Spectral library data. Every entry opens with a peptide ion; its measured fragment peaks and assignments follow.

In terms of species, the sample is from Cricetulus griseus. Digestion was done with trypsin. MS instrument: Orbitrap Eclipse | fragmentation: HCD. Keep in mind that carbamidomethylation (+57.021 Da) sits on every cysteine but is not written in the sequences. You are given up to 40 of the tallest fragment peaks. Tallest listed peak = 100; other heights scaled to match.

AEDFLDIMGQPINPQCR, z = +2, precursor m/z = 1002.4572
884.438 : 100 <y7>
1200.558 : 59 <y10>
1069.516 : 52 <y9>
560.259 : 42 <y4>
1462.723 : 29
1428.671 : 24 <y12>
691.286 : 23 <b6>
674.299 : 21 <y5>
1313.635 : 17 <y11>
316.113 : 16 <b3>
804.369 : 15 <b7>
1012.493 : 13 <y8>
297.155 : 12
1463.701 : 11
491.212 : 9 <int DFLD>
396.221 : 8 <int GQPI>
376.186 : 8 <int DFL>
463.185 : 8 <b4>
1573.773 : 7
675.315 : 7
673.290 : 7 <b6-H2O>
175.120 : 7 <y1>
214.118 : 7
1135.630 : 7
186.123 : 7
548.271 : 6 <a5>
1314.670 : 6
489.270 : 6 <int FLDI>
935.425 : 6 <b8>
201.124 : 5
435.188 : 5 <a4>
1541.770 : 5 <y13>
692.301 : 5
315.167 : 5
787.394 : 5 <y6>
576.272 : 5 <b5>
1120.508 : 5 <b10>
201.086 : 5 <b2>
1183.545 : 4 <y10-NH3>
867.416 : 4 <y7-NH3>
Assignment confidence: good

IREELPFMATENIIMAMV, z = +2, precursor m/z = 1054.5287
772.888 : 100 <b13²⁺>
716.345 : 64 <b12²⁺>
641.360 : 35 <b5>
249.127 : 30 <y2>
1545.766 : 28 <b13 iso1>
1087.556 : 26 <b9>
773.904 : 22
1657.885 : 22
1484.703 : 22
829.435 : 22 <b14²⁺>
650.329 : 22 <b11-H2O²⁺>
1544.766 : 21 <b13>
829.927 : 19
1016.520 : 19 <b8>
904.422 : 18
1432.691 : 17 <b12 iso1>
245.128 : 17 <int PF>
1517.774 : 16 <a13 iso1>
175.090 : 16 <int MA-CO>
895.454 : 16
707.847 : 15 <b12-NH3²⁺>
1317.644 : 15 <b11>
203.085 : 15 <int MA>
873.922 : 15
1017.506 : 15
528.278 : 14 <b4>
345.141 : 14 <int TEN>
595.310 : 13
885.482 : 13 <b7>
529.265 : 13
930.478 : 13 <b16²⁺>
758.898 : 13
1629.873 : 12
217.135 : 12 <int PF-CO>
838.420 : 12
930.957 : 12
1516.778 : 12 <a13>
1431.691 : 12 <b12>
750.374 : 12
650.818 : 12 <b11-NH3²⁺>
Assignment confidence: firm